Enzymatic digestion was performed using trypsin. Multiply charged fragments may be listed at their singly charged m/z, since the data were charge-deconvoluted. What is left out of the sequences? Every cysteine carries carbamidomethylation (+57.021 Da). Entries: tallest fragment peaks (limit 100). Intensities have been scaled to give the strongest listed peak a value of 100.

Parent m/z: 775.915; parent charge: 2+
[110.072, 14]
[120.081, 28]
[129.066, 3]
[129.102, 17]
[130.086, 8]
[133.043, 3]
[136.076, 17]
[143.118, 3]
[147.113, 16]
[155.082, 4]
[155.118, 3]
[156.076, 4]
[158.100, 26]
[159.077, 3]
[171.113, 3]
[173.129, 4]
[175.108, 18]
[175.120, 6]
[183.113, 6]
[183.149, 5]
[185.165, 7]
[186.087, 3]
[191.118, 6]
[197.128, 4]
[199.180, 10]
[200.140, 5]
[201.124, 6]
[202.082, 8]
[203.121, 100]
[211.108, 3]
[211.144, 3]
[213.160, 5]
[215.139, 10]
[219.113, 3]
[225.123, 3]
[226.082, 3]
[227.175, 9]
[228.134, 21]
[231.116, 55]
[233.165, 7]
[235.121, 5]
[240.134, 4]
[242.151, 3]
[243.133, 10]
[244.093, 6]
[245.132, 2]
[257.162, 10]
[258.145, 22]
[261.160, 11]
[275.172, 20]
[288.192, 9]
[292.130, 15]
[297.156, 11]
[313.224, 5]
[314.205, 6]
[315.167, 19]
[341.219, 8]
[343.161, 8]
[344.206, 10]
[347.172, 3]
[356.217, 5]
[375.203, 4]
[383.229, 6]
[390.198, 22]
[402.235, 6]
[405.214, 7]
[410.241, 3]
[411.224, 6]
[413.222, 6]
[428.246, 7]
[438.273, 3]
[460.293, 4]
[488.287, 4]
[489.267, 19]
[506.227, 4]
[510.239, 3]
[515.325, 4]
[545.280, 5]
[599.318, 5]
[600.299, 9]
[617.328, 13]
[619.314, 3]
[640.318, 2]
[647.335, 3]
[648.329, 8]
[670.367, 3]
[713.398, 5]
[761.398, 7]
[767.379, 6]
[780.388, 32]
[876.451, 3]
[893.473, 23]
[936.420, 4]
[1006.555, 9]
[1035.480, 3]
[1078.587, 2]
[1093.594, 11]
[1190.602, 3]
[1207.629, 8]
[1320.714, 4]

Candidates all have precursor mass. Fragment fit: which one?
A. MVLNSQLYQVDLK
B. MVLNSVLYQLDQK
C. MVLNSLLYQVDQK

C
Count of matched b and y ions: 8 for A, 10 for B and 14 for C.

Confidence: 99%
Peak identities:
y1-H2O: 129.102
y1-NH3: 130.086
imm. Y: 136.076
y1: 147.113
int SL-CO: 173.129
int SL-H2O: 183.113
int VL-CO: 185.165
int LL-CO: 199.180
int LN-CO: 200.140
int SL: 201.124
int NS: 202.082
a2: 203.121
int VL: 213.160
int LL: 227.175
int LN: 228.134
b2: 231.116
int DQ: 244.093
y2-H2O: 257.162
y2-NH3: 258.145
y2: 275.172
int YQ: 292.130
int LNS-H2O: 297.156
int LNS: 315.167
int QVD: 343.161
b3: 344.206
y3: 390.198
int LYQ: 405.214
y4: 489.267
int YQVD: 506.227
b5: 545.280
y5-H2O: 599.318
y5-NH3: 600.299
y5: 617.328
y6: 780.388
y7-NH3: 876.451
y7: 893.473
y8: 1006.555
y9: 1093.594
y10-NH3: 1190.602
y10: 1207.629
y11: 1320.714